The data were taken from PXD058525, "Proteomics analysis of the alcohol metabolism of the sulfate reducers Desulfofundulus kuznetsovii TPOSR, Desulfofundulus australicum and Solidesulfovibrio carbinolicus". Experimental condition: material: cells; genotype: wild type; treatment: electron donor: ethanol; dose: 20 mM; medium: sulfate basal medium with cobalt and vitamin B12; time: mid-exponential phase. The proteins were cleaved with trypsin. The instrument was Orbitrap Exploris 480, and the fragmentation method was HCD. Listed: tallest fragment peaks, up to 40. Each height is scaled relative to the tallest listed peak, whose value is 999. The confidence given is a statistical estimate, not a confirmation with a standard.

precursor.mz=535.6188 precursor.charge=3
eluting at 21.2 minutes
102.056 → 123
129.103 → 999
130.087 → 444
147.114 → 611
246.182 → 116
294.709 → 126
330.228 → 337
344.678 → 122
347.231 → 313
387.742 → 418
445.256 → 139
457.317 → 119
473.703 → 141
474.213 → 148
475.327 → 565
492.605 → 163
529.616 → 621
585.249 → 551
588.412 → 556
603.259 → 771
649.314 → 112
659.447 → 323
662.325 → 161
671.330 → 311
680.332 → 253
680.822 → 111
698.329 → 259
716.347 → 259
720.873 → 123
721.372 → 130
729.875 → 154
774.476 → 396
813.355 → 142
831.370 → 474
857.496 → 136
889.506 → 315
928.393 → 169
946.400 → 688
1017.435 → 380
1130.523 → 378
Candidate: EMRGELDDALKTVK - 99%
Modifications: none
Elemental formula: C67H117N19O24S
Precursor mass error: +6.6 ppm
Bonds covered: 11 of 13
Precursor neutral mass: 1603.835 Da
Assignments: 147.114 y1 | 246.182 y2 | 347.231 y3 | 475.327 y4 | 588.412 y5 | 294.709 y5++ | 659.447 y6 | 330.228 y6++ | 774.476 y7 | 387.742 y7++ | 889.506 y8 | 445.256 y8++ | 492.605 y13+++ | 474.213 b4 | 603.259 b5 | 716.347 b6 | 831.370 b7 | 946.400 b8 | 473.703 b8++ | 1017.435 b9 | 1130.523 b10 | 680.332 b12++ | 729.875 b13++ | 129.103 y1-H2O | 130.087 y1-NH3 | 457.317 y4-H2O | 585.249 b5-H2O | 698.329 b6-H2O | 813.355 b7-H2O | 928.393 b8-H2O | 671.330 b12-H2O++ | 720.873 b13-H2O++ | 102.056 a1 | 529.616 precursor-H2O+++ | 721.372 b13-H2O++ isotope